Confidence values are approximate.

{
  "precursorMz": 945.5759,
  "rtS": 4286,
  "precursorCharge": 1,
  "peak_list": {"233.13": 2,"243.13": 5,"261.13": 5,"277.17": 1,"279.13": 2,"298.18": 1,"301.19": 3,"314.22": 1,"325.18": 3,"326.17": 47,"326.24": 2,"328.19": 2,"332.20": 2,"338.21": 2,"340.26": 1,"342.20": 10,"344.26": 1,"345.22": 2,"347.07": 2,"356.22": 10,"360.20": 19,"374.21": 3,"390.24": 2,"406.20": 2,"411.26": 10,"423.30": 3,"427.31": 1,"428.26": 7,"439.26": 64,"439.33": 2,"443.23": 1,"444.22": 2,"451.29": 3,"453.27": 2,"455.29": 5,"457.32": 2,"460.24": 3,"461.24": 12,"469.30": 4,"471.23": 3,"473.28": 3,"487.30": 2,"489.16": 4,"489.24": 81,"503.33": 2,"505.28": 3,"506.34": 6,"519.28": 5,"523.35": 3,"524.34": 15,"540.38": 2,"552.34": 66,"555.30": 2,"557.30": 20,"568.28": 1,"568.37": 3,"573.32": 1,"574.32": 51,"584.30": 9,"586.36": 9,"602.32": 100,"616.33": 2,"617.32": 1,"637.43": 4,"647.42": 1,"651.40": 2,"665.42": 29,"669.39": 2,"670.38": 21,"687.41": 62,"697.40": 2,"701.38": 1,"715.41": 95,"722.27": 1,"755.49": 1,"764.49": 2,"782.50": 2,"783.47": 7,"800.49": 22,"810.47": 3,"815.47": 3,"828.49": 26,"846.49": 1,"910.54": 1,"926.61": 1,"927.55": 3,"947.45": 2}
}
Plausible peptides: {"YPVELLLV": "confident"}
Elemental formula: C47H76N8O12; Calculated mass: 944.5583 Da; Precursor error: +10.9 ppm; Bonds covered: 6 of 7; From protein: Ubiquitin carboxyl-terminal hydrolase 11 (USP11, P51784); Taxon: Homo sapiens; Observed mass: 944.569 Da; Order taken from the database: P2-V3
Fragment matches: {"344.26": "y3", "782.50": "y7", "360.20": "b3", "489.24": "b4", "602.32": "b5", "715.41": "b6", "828.49": "b7", "326.24": "y3-H2O", "439.33": "y4-H2O", "568.37": "y5-H2O", "764.49": "y7-H2O", "471.23": "b4-H2O", "584.30": "b5-H2O", "697.40": "b6-H2O", "810.47": "b7-H2O", "233.13": "a2", "332.20": "a3", "461.24": "a4", "574.32": "a5", "687.41": "a6", "800.49": "a7", "927.55": "p-H2O", "326.17": "int(PVE)", "338.21": "int(ELL-H2O)", "340.26": "int(LLL)", "356.22": "int(ELL)", "439.26": "int(PVEL)", "455.29": "int(VELL)", "469.30": "int(ELLL)", "552.34": "int(PVELL)", "665.42": "int(PVELLL)"}

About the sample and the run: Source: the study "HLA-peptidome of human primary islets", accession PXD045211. The sample was taken from Homo sapiens. Sample conditions: material: pancreatic islets; clinical group: non-diabetic donor; treatment: none (untreated); extract: HLA class I-bound peptides (W6/32 immunoprecipitation). Protease: none. Acquired on timsTOF SCP.